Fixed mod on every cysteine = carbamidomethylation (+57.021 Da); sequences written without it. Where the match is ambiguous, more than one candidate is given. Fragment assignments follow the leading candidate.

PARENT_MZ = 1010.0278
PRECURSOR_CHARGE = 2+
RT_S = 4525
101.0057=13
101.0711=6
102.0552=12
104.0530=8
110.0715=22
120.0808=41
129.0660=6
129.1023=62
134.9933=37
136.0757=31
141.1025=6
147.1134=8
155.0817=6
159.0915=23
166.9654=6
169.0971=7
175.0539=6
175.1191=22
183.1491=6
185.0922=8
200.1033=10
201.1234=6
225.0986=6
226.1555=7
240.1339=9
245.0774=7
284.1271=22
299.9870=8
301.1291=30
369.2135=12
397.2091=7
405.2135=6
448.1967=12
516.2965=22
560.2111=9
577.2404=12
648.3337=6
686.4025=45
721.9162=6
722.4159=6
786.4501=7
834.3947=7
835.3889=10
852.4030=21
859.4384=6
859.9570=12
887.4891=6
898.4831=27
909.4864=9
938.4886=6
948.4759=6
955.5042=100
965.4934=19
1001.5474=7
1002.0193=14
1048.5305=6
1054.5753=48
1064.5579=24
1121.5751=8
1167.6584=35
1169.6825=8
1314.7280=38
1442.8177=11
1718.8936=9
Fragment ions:
175.1191,y1
516.2965,y4
686.4025,y6
898.4831,y8
955.5042,y9
1054.5753,y10
1167.6584,y11
1314.7280,y12
1442.8177,y13
721.9162,y13++
301.1291,b2
448.1967,b3
577.2404,b4
852.4030,b6
965.4934,b7
1064.5579,b8
1121.5751,b9
938.4886,y9-NH3
560.2111,b4-NH3
834.3947,b6-H2O
835.3889,b6-NH3
155.0817,internal GP
405.2135,internal FEK
102.0552,imm E
104.0530,imm M
120.0808,imm F
159.0915,imm W
722.4159,y13++ isotope
Assignment: WNFEKFLVGPDGIPIMR
Estimated probability: 99%
Modifications: none
Error: -1.9 ppm
Intensity explained: 60%
Protein: Glutathione peroxidase 3 (GPX3, P22352)
Residues: 181-197
Taxon: Homo sapiens
Precursor neutral mass: 2018.041 Da
Order not fixed by the main ion series: W1-N2, P10-D11, G12-I13, P14-M16

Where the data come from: Organism: Homo sapiens. Tissue homogenised in OFFGel buffer (urea, thiourea, DTT); 2 mg protein OFFGel fractionated (pH 3-10, 12 fractions); acetone precipitation, reduction, alkylation, trypsin digestion, stage-tip cleanup; 120 min acetonitrile gradient on Q Exactive, DDA. Recorded for this sample: run type: fraction series; material: ureter tissue; clinical group: healthy; extract: whole tissue protein extract, OFFGel isoelectric focusing prefractionation, tryptic digest; method: Q Exactive, 120 min reversed-phase gradient, DDA; fraction: OFFGel fraction 5. The digesting enzyme was trypsin. Peptide fragmentation: HCD.